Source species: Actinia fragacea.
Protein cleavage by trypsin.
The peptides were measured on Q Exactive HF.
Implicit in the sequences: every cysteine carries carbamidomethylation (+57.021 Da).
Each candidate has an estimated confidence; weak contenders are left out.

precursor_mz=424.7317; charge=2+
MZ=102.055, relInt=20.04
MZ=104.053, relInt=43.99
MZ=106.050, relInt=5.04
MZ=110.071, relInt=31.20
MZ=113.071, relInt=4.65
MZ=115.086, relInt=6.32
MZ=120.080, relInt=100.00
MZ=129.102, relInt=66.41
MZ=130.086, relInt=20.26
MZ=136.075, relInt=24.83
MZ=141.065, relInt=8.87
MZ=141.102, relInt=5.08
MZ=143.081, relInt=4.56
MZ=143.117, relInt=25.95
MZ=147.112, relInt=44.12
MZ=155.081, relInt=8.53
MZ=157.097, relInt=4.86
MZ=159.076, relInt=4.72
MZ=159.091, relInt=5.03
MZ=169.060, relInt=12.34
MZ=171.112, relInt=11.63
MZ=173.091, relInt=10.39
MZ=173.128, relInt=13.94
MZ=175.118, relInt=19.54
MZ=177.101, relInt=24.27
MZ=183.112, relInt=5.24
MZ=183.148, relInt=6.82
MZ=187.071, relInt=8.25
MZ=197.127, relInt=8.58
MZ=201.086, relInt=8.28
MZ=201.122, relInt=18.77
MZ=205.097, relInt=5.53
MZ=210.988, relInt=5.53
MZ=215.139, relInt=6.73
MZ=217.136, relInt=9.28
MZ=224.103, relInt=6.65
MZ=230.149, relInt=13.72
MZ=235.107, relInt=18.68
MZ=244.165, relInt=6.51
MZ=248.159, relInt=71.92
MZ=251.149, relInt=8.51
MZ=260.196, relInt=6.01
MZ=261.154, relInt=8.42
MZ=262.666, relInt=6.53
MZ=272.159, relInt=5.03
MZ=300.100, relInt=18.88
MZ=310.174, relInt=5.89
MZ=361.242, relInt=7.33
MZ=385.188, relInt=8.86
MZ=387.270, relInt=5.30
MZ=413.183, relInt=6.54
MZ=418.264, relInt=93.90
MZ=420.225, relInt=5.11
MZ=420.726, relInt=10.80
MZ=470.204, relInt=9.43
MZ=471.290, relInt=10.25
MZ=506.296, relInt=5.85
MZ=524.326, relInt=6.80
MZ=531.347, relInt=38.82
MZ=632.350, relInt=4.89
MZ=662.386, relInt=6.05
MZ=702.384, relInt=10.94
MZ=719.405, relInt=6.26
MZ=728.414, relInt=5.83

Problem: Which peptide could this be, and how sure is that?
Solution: {"EGMLGITK": "99%"}

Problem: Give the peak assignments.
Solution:
a1: 102.06
Imm-M: 104.05
y1-H2O: 129.10
y1-NH3: 130.09
LG-CO internal: 143.12
y1: 147.11
a2: 159.08
b2-H2O: 169.06
LG internal: 171.11
b2: 187.07
IT-H2O internal: 197.13
y4-NH3++: 201.12
IT internal: 215.14
y2-H2O: 230.15
y2: 248.16
GIT internal: 272.16
b3-H2O: 300.10
y3: 361.24
b4-H2O: 413.18
y4: 418.26
b5-H2O: 470.20
y5: 531.35
y6: 662.39
y7-NH3: 702.38
y7: 719.41